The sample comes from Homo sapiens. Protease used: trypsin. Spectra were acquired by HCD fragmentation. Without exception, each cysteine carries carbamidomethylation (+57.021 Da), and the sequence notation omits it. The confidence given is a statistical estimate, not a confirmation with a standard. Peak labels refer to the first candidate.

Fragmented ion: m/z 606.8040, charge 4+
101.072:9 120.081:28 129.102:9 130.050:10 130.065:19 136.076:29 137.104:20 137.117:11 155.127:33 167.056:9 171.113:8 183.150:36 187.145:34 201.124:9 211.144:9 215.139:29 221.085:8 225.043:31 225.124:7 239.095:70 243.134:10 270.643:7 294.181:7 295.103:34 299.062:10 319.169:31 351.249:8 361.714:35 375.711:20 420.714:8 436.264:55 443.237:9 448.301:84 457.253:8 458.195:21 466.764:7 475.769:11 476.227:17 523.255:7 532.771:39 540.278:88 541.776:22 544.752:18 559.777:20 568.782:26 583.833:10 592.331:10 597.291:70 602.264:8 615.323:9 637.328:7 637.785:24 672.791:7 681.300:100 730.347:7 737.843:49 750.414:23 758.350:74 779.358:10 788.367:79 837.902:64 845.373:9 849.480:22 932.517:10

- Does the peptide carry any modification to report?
  No.

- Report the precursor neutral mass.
  The value is 2423.187 Da, the product of (m/z − 1.00728) and 4.

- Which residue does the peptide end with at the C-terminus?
  Arginine, written R.

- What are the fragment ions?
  {"101.072": "Imm-Q", "183.150": "a2", "211.144": "b2", "443.237": "y4", "523.255": "b5-NH3", "540.278": "b5", "544.752": "y10++", "602.264": "y11++", "615.323": "y6", "637.328": "b6", "637.785": "y12++", "672.791": "y13-NH3++", "681.300": "y13++", "730.347": "y7", "737.843": "y14++", "750.414": "b7", "779.358": "y15-H2O++", "788.367": "y15++", "837.902": "y16++", "845.373": "y8", "849.480": "b8", "932.517": "b9-H2O"}

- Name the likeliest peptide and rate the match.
  PLSNQPIVTISADDKDDTANGPR, 99%

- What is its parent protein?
  Cadherin-11 (CDH11, P55287), residues 504 to 526.

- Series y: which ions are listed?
  y4, y6, y7, y8, y10, y11, y12, y13, y14, y15 and y16.

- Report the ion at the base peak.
  The peak at m/z 681.300 belongs to y13++, i.e. the last 13 residues (SADDKDDTANGPR), charge 2+.